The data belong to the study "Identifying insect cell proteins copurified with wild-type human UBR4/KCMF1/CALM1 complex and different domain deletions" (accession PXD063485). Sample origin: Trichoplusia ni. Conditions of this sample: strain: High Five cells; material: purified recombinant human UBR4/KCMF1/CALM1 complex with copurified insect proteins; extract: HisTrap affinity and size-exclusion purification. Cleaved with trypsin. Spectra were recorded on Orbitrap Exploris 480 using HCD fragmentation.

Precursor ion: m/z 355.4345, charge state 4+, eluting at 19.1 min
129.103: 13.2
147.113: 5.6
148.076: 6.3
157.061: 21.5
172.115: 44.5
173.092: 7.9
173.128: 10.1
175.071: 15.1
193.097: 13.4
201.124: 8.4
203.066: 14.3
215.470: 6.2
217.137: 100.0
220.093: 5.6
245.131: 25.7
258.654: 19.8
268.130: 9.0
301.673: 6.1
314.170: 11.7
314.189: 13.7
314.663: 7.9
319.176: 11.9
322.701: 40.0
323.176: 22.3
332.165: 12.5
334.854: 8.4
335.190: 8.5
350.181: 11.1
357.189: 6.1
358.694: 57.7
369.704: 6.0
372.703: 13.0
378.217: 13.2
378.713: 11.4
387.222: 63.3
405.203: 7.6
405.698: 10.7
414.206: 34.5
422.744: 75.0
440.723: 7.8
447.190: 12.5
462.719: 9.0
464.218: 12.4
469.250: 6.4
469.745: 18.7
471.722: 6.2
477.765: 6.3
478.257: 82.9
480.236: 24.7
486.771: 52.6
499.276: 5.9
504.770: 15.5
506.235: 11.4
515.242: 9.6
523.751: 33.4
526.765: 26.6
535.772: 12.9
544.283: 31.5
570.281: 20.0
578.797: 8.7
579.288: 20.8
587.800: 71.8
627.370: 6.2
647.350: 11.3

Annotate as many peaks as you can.
147.113 is y1 +K, 322.701 is y5 2+, 215.470 is y5 3+, 387.222 is y6 2+ +E, 422.744 is y7 2+ +A, 486.771 is y8 2+ +Q, 544.283 is y9 2+ +D, 587.800 is y10 2+ +S, 245.131 is b2 +ML, 332.165 is b3 +S, 447.190 is b4 +D, 129.103 is y1-H2O, 627.370 is y5-NH3, 314.189 is y5-NH3 2+, 378.217 is y6-H2O 2+, 378.713 is y6-NH3 2+, 477.765 is y8-H2O 2+, 478.257 is y8-NH3 2+, 535.772 is y9-NH3 2+, 578.797 is y10-H2O 2+, 579.288 is y10-NH3 2+, 217.137 is a2, 173.128 is LS-CO internal, 175.071 is SD-CO internal, 201.124 is LS internal, 203.066 is SD internal, 357.189 is EAR internal

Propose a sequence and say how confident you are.
MLSDQAEARRNK
Certainty: 0.99

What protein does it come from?
Ribosomal protein L19 (LOC113496638, A0A7E5VTX2), residues 154 to 165.